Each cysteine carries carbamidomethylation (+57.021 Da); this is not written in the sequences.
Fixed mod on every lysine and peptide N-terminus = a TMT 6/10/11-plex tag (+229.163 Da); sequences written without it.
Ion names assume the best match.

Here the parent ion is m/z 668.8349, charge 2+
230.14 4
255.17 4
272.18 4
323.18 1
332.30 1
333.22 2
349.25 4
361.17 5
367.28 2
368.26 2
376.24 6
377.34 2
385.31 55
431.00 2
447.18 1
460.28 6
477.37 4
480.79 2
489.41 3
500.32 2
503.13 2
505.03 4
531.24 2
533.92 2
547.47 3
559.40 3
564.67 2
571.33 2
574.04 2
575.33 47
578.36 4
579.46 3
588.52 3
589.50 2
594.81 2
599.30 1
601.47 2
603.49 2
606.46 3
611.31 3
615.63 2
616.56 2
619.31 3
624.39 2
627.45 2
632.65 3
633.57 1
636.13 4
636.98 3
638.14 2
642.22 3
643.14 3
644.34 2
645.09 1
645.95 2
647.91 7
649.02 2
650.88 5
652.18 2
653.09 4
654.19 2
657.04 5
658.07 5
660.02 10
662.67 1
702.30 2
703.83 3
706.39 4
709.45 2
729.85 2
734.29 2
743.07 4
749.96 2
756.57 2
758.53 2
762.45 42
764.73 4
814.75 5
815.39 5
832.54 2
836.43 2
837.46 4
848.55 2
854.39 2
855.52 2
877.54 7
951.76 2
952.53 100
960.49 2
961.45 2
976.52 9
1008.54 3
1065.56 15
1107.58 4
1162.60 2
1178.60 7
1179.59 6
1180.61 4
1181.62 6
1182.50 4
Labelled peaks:
952.53 b6
385.31 y3
575.33 b3
762.45 y6
1065.56 b7
660.02 precursor-H2O 2+
976.52 y8
877.54 y7
460.28 b2
361.17 b1
706.39 b4
272.18 y2
255.17 y2-NH3
837.46 b5
Best match: MVDMMDLPR
Estimated probability: 99%
Other possibilities: none
Calculated mass: 1335.6552 Da
Matched intensity: 57%
Bonds covered: 7 of 8
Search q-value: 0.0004
Taxon: Homo sapiens
Observed mass: 1335.655 Da
Order not shown by the fragments: P8-R9

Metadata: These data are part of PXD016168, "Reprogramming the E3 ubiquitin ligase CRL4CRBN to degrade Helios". The material is from Homo sapiens. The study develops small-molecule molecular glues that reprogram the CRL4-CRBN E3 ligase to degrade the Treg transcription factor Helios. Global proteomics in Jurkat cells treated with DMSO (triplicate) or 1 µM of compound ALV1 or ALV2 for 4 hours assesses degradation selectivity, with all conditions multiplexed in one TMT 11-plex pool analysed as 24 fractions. Sample details: run type: fraction series; strain: Jurkat; material: cells; health: T-cell acute lymphoblastic leukemia cell line; time: 4 hours; tmt channels: vehicle (DMSO) x3, ALV1 1 µM, ALV2 1 µM; fraction: 22. The protease used was trypsin. Measured on Orbitrap Fusion Lumos (CID). Fragment m/z values are accurate only to about 0.5.